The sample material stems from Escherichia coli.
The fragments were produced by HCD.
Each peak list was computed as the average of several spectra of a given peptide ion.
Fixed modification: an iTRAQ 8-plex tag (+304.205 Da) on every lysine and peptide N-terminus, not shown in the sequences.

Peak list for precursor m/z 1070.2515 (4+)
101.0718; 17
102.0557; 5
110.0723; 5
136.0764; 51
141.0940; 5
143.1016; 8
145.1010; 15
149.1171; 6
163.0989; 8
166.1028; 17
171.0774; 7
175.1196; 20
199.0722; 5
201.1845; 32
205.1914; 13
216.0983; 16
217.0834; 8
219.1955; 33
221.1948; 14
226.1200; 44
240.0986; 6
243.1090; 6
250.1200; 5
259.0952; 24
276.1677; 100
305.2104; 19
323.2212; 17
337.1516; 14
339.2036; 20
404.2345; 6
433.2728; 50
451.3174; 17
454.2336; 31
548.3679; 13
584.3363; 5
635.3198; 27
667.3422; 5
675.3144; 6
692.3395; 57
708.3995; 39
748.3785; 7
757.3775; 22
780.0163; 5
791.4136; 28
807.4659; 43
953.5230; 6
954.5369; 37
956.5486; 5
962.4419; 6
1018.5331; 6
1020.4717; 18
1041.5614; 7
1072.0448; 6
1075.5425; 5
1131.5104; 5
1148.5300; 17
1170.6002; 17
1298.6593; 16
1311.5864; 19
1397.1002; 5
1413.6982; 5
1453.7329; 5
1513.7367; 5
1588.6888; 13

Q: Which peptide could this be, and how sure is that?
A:
#1 QFQVFSEQNTSSYSAEPQLDVNYYQNDVGPFDTR (confident)

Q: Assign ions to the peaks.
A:
| m/z | ion |
|---|---|
| 101.0718 | Q immonium |
| 102.0557 | E immonium |
| 136.0764 | Y immonium |
| 175.1196 | y1 |
| 199.0722 | int. SE-H2O |
| 216.0983 | int. NT |
| 217.0834 | int. SE |
| 226.1200 | int. PQ |
| 243.1090 | int. QN |
| 276.1677 | y2 |
| 305.2104 | tag ion |
| 339.2036 | int. PQL |
| 433.2728 | b1 |
| 454.2336 | int. PQLD |
| 635.3198 | y5 |
| 667.3422 | int. PQLDVN |
| 675.3144 | y6-NH3 |
| 692.3395 | y6 |
| 708.3995 | b3 |
| 791.4136 | y7 |
| 807.4659 | b4 |
| 954.5369 | b5 |
| 1020.4717 | y9 |
| 1041.5614 | b6 |
| 1131.5104 | y10-NH3 |
| 1148.5300 | y10 |
| 1170.6002 | b7 |
| 1298.6593 | b8 |
| 1311.5864 | y11 |
| 1513.7367 | b10 |
| 1588.6888 | y13 |

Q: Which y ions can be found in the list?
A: y1, y2, y5, y6, y7, y9, y10, y11 and y13.

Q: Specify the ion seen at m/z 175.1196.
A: That's y1 at m/z 175.1196, in other words the last residue (R), charge 1+.

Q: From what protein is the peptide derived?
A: LPS-assembly protein LptD (lptD, P31554), residues 376 to 409.